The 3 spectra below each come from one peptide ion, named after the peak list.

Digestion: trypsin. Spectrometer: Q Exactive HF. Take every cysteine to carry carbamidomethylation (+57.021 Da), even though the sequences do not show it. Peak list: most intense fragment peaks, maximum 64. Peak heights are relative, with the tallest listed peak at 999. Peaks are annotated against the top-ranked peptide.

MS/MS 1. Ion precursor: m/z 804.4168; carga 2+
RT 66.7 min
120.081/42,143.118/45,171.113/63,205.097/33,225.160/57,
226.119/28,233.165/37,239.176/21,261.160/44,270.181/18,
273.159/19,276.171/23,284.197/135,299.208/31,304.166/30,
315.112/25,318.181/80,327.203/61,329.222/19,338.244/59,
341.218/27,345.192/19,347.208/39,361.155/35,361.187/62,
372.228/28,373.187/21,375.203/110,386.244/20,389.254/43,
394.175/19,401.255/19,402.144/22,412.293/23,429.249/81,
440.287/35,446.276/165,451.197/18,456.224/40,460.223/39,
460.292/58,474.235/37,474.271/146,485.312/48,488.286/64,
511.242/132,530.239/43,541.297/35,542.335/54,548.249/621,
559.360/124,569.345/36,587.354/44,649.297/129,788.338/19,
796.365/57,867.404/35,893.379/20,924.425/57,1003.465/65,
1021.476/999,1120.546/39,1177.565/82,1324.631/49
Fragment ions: 120.081: imm(F) | 143.118: int(AV-CO) | 171.113: int(AV) | 226.119: int(PGA) | 233.165: int(IF-CO) | 261.160: int(IF) | 270.181: b3 | 315.112: int(PGC) | 318.181: int(FAV) | 373.187: int(PGAF) | 394.175: y3 | 402.144: int(PGCS) | 451.197: y4 | 460.292: a5 | 474.235: int(PGAFT) | 488.286: b5 | 511.242: y10++ | 530.239: y5-H2O | 548.249: y5 | 559.360: a6 | 569.345: b6-H2O | 587.354: b6 | 649.297: y6 | 796.365: y7 | 867.404: y8 | 924.425: y9 | 1003.465: y10-H2O | 1021.476: y10 | 1120.546: y11
Candidates, best first:
#1 GVIFAVPGAFTPGCSK (prob. 0.98)

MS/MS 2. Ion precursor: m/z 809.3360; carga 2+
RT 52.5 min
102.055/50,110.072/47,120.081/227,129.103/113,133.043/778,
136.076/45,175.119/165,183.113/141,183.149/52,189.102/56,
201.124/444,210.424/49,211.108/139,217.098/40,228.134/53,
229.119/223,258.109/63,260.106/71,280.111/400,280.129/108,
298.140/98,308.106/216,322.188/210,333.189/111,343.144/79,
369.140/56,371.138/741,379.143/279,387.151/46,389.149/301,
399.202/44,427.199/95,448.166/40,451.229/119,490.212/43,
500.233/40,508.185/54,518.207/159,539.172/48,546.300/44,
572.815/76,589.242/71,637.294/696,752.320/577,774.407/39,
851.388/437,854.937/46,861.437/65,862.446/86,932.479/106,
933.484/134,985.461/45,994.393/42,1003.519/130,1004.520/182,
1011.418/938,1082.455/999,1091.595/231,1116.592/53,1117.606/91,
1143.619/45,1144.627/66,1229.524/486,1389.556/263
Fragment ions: 102.055: a1 | 120.081: imm(F) | 133.043: imm(C(cam)) | 175.119: y1 | 201.124: a2 | 211.108: b2-H2O | 229.119: b2 | 260.106: int(VC) | 280.111: int(CF-CO) | 308.106: int(CF) | 322.188: y2 | 371.138: b3-H2O | 379.143: int(CFA) | 389.149: b3 | 451.229: y3 | 518.207: b4-H2O | 539.172: int(CFAC) | 589.242: b5-H2O | 637.294: y5 | 752.320: y6 | 851.388: y7 | 994.393: y8-NH3 | 1011.418: y8 | 1082.455: y9 | 1229.524: y10 | 1389.556: y11
Candidates, best first:
#1 EVCFACVDGEEFR (prob. 0.99)

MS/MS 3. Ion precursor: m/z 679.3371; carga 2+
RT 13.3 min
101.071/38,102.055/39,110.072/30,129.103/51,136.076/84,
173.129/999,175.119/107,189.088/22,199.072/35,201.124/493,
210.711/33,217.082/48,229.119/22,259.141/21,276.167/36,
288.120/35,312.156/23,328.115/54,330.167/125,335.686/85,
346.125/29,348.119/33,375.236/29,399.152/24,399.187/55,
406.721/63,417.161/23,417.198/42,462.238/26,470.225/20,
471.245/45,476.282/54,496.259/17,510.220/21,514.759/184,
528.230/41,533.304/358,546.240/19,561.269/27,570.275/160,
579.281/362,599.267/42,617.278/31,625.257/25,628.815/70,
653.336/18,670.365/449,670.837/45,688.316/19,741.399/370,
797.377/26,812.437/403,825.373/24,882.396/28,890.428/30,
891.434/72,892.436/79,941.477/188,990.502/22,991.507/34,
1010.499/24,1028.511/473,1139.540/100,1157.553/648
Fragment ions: 102.055: imm(E) | 110.072: imm(H) | 173.129: a2 | 175.119: y1 | 189.088: int(ES-CO) | 199.072: int(ES-H2O) | 201.124: b2 | 217.082: int(ES) | 259.141: y2-NH3 | 276.167: y2 | 288.120: int(SEA) | 312.156: b3-H2O | 328.115: int(ESE-H2O) | 330.167: b3 | 335.686: y6++ | 346.125: int(ESE) | 375.236: y3 | 399.187: b4-H2O | 406.721: y8++ | 417.161: int(ESEA) | 417.198: b4 | 462.238: y9-H2O++ | 471.245: y9++ | 476.282: y4 | 514.759: y10++ | 528.230: b5-H2O | 533.304: y5 | 546.240: b5 | 570.275: y11-H2O++ | 579.281: y11++ | 599.267: b6-H2O | 617.278: b6 | 653.336: y6-NH3 | 670.365: y6 | 688.316: b7 | 741.399: y7 | 797.377: a8 | 812.437: y8 | 825.373: b8 | 882.396: b9 | 941.477: y9 | 1010.499: y10-H2O | 1028.511: y10 | 1139.540: y11-H2O | 1157.553: y11
Candidates, best first:
#1 SIESEAAHGTVTR (prob. 0.99)